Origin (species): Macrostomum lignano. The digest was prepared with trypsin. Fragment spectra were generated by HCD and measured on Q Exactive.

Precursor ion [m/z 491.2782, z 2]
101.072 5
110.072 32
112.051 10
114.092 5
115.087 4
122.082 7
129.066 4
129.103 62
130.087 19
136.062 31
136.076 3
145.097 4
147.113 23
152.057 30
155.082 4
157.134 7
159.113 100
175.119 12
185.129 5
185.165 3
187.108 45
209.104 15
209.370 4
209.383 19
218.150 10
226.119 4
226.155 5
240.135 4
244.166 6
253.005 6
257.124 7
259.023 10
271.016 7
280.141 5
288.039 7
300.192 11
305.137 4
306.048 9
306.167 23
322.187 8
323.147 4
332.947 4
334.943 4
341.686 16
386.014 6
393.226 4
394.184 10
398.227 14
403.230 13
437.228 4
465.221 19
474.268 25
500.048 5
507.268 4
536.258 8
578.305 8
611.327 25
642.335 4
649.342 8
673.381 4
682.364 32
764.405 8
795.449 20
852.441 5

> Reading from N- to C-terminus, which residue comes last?
K (lysine).

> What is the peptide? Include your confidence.
- SVIAHANAAK (secure)

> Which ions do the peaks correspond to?
- 110.072: immonium H
- 129.103: y1-H2O+
- 130.087: y1-NH3+
- 147.113: y1+
- 157.134: IA-CO internal
- 159.113: a2+
- 185.129: IA internal
- 187.108: b2+
- 209.104: AH internal
- 218.150: y2+
- 257.124: ANA internal
- 280.141: AHA internal
- 300.192: b3+
- 306.167: y6++
- 322.187: IAH internal
- 323.147: HAN internal
- 341.686: y7++
- 393.226: IAHA internal
- 394.184: AHAN internal
- 398.227: y8++
- 403.230: y4+
- 474.268: y5+
- 611.327: y6+
- 682.364: y7+
- 764.405: b8+
- 795.449: y8+